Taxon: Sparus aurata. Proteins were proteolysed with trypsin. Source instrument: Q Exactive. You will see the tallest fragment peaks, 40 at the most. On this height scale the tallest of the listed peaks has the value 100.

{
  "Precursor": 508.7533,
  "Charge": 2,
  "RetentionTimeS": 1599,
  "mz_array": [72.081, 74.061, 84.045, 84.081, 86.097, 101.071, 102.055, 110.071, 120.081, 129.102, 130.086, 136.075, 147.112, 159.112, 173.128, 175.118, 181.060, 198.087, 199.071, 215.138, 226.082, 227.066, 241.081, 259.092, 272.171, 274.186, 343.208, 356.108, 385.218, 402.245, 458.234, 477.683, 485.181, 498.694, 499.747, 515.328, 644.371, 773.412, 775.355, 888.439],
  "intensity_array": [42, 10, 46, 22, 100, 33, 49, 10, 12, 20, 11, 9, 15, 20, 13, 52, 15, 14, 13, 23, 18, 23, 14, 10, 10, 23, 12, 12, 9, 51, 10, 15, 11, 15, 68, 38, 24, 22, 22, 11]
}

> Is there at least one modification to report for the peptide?
Negative.

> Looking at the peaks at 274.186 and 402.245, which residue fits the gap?
Subtraction gives 128.059, which matches the residue mass of glutamine (Q) (128.059).

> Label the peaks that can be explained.
- 72.081: immonium V
- 84.045: immonium E-18
- 86.097: immonium L/I
- 101.071: a_1
- 102.055: immonium E
- 175.118: y_1
- 226.082: b_2-18
- 227.066: b_2-17
- 241.081: int. EE-18
- 259.092: int. EE
- 274.186: y_2
- 356.108: b_3-17
- 385.218: y_3-17
- 402.245: y_3
- 499.747: precursor-18^2
- 515.328: y_4
- 644.371: y_5
- 773.412: y_6
- 888.439: y_7

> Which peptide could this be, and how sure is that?
1) QDEEIQVR	99%

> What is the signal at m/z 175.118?
m/z 175.118 is labelled y_1, which refers to the last residue (R), charge 1+.

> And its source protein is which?
Myosin-10-like (myh14, A0A671X9Y8), residues 910 to 917.

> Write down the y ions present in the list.
y1, y2, y3, y4, y5, y6 and y7.